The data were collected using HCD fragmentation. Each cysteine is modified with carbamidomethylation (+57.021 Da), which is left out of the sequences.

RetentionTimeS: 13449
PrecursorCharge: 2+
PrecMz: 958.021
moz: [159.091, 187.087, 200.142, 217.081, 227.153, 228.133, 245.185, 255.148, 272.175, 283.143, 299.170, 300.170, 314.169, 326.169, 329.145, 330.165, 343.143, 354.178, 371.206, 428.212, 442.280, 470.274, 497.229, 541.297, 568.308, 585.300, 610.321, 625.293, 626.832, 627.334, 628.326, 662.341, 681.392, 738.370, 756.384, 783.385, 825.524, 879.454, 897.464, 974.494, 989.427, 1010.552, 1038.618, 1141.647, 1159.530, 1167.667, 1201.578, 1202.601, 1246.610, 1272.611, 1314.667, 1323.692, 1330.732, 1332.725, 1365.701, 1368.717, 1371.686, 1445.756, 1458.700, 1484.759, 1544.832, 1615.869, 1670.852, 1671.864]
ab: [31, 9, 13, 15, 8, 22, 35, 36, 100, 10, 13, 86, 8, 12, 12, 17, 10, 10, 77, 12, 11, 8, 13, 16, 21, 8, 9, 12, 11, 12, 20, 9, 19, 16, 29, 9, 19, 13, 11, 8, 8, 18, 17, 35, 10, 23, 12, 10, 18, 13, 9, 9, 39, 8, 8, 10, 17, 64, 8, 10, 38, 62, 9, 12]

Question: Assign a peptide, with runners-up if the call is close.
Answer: WLAVDYENVRPDIVLL (99%)

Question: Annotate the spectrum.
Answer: 159.091 (imm. W), 245.185 (y2), 272.175 (a2), 300.170 (b2), 326.169 (int(PDI)), 371.206 (b3), 442.280 (a4), 470.274 (b4), 585.300 (b5), 825.524 (y7), 1038.618 (y9), 1167.667 (y10), 1246.610 (b10), 1330.732 (y11), 1445.756 (y12), 1458.700 (b12), 1544.832 (y13), 1615.869 (y14), 1670.852 (b14), 1671.864 (b14 iso1)

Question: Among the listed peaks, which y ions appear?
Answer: y2, y7, y9, y10, y11, y12, y13 and y14.

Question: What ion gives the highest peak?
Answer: m/z 272.175 is labelled a2, which refers to the first 2 residues (WL), charge 1+, minus CO.

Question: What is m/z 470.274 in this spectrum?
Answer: Identity of m/z 470.274: b4 - the first 4 residues (WLAV), charge 1+.